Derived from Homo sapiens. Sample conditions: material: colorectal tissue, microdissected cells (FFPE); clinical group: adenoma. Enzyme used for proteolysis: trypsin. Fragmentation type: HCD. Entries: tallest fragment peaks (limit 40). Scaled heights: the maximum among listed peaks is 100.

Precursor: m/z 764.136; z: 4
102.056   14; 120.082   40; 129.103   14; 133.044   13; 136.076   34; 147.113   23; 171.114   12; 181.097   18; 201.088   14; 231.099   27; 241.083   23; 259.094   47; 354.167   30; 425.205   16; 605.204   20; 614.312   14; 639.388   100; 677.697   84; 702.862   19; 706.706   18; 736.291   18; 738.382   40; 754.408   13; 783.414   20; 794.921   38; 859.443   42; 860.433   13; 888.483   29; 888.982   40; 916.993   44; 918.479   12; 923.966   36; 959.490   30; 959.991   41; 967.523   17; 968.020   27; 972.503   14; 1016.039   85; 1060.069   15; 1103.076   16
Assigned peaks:
- y_1 +K, 147.11
- y_6, 639.39
- y_7 +D, 754.41
- y_14++, 783.41
- y_16++ +PL, 888.48
- y_17++ +G, 916.99
- y_18++ +T, 967.52
- y_19++ +P, 1016.04
- y_19+++, 677.70
- y_20+++ +S, 706.71
- y_21++ +S, 1103.08
- b_2 +EE, 259.09
- b_6, 736.29
- y_1-H2O, 129.10
- b_2-H2O, 241.08
- b_5-H2O, 605.20
- a_1, 102.06
- a_2, 231.10
- int(GL), 171.11
- imm(F), 120.08
- imm(C(cam)), 133.04
- y_16++ M+1, 888.98
- y_18++ M+1, 968.02
Candidate: EEFC(cam)GLLSSPTGPLSSC(cam)HKLVDPQGPLK, probability 90%
Modified residues: carbamidomethylation on C4 and carbamidomethylation on C17
Formula: C133H213N35O43S2
Explained intensity: 63%
Backbone bonds with an ion: 12 of 27
Source protein: IgGFc-binding protein (FCGBP, Q9Y6R7)
Order taken from the database: F3-L6, P13-L14, S15-V21, P23-L27